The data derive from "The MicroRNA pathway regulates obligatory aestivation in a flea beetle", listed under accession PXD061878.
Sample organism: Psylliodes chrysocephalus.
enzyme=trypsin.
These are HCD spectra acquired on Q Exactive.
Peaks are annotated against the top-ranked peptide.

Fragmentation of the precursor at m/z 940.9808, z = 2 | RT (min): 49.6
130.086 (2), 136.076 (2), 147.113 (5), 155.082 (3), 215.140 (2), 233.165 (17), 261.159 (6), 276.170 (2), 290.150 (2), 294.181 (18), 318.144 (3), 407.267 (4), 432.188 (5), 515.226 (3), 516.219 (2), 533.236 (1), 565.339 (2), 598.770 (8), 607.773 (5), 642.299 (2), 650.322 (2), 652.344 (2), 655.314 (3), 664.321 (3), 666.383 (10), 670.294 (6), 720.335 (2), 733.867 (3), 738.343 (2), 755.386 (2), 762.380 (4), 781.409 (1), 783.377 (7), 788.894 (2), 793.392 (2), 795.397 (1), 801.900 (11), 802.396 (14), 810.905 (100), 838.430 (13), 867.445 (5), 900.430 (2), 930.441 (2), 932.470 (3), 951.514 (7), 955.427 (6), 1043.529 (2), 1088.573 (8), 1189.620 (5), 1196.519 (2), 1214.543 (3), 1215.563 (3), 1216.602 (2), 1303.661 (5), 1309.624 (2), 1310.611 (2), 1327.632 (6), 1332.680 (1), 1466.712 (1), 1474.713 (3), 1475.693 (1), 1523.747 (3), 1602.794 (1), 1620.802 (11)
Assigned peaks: 147.11 = y(1) +K, 294.18 = y(2) +F, 407.27 = y(3) +I, 565.34 = y(5) +GT, 666.38 = y(6) +T, 781.41 = y(7) +D, 838.43 = y(8) +G, 951.51 = y(9) +L, 1088.57 = y(10) +H, 1189.62 = y(11) +T, 1303.66 = y(12) +N, 733.87 = y(13)^2 +Y, 1523.75 = y(14) +G, 762.38 = y(14)^2, 1620.80 = y(15) +P, 810.91 = y(15)^2, 867.45 = y(16)^2 +L, 261.16 = b(2) +FL, 793.39 = b(7), 930.44 = b(8) +H, 1043.53 = b(9) +L, 130.09 = y(1)-17, 276.17 = y(2)-18, 1602.79 = y(15)-18, 801.90 = y(15)-18^2, 802.40 = y(15)-17^2, 233.17 = a(2), 932.47 = precursor-17^2, 155.08 = int(PG), 215.14 = int(TI), 318.14 = int(PGY), 432.19 = int(PGYN), 516.22 = int(YNTH), 533.24 = int(PGYNT), 670.29 = int(PGYNTH), 136.08 = imm(Y)
Suggested sequence: FLPGYNTHLGDTGTIFK [0.99]
PTMs: none | Chemical formula: C88H129N21O25 | Theoretical neutral mass: 1879.9468 Da | Intensity explained: 79% | Backbone bonds with an ion: 15 of 16 | Protein: NADH dehydrogenase [ubiquinone] 1 alpha subcomplex subunit 10, mitochondrial (PSYICH_LOCUS6308, A0A9P0CRQ9) | Protein positions: 374-390 | Species: Psylliodes chrysocephalus | Order not fixed by the main ion series: G13-T14